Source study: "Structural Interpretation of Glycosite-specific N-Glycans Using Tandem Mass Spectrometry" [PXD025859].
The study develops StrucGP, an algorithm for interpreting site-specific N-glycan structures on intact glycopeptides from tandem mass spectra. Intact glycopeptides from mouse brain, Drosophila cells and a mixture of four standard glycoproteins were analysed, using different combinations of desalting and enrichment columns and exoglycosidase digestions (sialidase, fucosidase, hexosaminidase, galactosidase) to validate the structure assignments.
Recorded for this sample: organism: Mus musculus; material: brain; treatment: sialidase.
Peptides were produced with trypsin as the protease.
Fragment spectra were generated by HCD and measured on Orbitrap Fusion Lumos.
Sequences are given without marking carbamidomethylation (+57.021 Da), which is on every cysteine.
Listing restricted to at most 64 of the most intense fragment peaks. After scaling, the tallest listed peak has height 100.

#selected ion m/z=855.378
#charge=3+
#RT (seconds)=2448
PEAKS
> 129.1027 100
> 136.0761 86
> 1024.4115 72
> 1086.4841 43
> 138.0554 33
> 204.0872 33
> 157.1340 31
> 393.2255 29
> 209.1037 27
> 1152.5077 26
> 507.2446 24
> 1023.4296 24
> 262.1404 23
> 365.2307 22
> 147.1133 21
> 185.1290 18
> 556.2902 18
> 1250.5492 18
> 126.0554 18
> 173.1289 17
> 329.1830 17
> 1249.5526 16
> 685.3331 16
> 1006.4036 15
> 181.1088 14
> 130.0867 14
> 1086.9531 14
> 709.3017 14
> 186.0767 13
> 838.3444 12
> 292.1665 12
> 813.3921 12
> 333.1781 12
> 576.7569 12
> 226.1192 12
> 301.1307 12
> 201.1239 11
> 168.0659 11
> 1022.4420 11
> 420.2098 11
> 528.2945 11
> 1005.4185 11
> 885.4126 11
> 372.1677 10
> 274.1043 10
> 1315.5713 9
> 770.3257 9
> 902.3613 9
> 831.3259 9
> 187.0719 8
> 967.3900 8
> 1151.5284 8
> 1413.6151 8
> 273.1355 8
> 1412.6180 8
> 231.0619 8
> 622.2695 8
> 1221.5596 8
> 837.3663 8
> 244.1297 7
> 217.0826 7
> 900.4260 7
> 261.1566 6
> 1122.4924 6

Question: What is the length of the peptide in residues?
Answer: The peptide is 23 residues long.

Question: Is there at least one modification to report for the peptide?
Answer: Yes, the following: deamidation on N18 and deamidation on N22.

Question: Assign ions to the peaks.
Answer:
y1 147.1133
y2 262.1404
y3 333.1781
y4 420.2098
y5 507.2446
y6 622.2695
y7 709.3017
y8 838.3444
y9 967.3900
y10 1024.4115
y11 1152.5077
y11^2 576.7569
y12 1315.5713
y20^3 770.3257
b2 185.1290
b4 393.2255
b5 556.2902
b6 685.3331
b7 813.3921
b8 900.4260
b10 1086.4841
b11 1249.5526
b12 1412.6180
y1-H2O 129.1027
y1-NH3 130.0867
y2-H2O 244.1297
y10-H2O 1006.4036
a2 157.1340
a4 365.2307
a5 528.2945
a11 1221.5596
int AH-CO 181.1088
int AD 187.0719
int AH 209.1037
int ES 217.0826
int HY-CO 273.1355
int SAD 274.1043
int YK 292.1665
int HY 301.1307
int AHY 372.1677
Imm-Y 136.0761
b11 isotope 1250.5492
b12 isotope 1413.6151

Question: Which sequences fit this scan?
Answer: AIAHYEQSADYYKGEESN(deam)SSAN(deam)K [99%]